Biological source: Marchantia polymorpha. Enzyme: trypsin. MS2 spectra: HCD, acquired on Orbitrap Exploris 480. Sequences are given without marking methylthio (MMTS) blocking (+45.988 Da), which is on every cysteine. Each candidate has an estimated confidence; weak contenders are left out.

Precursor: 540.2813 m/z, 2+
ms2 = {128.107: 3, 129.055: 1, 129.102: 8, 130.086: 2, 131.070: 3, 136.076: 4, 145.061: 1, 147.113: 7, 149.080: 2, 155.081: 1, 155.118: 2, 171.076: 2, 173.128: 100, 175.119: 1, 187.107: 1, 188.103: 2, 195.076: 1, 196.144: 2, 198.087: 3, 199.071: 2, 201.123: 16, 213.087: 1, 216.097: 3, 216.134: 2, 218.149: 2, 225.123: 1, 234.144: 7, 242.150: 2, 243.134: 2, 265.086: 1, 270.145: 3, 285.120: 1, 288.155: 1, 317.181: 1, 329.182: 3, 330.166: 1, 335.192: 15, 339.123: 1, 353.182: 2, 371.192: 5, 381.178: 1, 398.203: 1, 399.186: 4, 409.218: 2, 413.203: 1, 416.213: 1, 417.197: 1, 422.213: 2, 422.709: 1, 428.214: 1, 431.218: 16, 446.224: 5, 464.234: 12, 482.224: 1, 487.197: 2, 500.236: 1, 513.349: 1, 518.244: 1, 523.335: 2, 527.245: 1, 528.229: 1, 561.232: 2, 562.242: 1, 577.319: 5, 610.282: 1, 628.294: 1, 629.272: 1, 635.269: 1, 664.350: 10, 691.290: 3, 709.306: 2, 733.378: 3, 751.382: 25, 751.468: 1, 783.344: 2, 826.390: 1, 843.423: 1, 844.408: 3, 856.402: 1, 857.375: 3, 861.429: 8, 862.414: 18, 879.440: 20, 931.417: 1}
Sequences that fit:
- SIQSSLETSK, confident, 99%
PTMs: none
Formula: C44H78N12O19
Monoisotopic mass: 1078.5506 Da
Precursor error: -2.4 ppm
Explained intensity: 78%
Bonds covered: 8 of 9
Source protein: Uncharacterized protein (AXG93_2752s1650, A0A176VTM5)
Measured neutral mass: 1078.548 Da
Order taken from the database: S1-I2
Peak annotations: 173.128 = a2 | 751.382 = y7 | 879.440 = y8 | 862.414 = y8-NH3 | 431.218 = y8-H2O++ | 201.123 = b2 | 335.192 = y3 | 464.234 = y4 | 664.350 = y6 | 129.102 = y1-H2O | 861.429 = y8-H2O | 147.113 = y1 | 234.144 = y2 | 577.319 = y5 | 446.224 = y4-H2O | 399.186 = b4-NH3 | 216.097 = internal QS | 270.145 = internal SSL-H2O | 329.182 = b3 | 733.378 = y7-H2O | 198.087 = internal QS-H2O | 130.086 = y1-NH3 | 243.134 = internal LE | 188.103 = internal QS-CO | 216.134 = y2-H2O | 242.150 = internal IQ | 317.181 = y3-H2O | 398.203 = b4-H2O | 417.197 = internal SSLE | 225.123 = internal LE-H2O | 330.166 = internal SLE | 288.155 = internal SSL | 416.213 = b4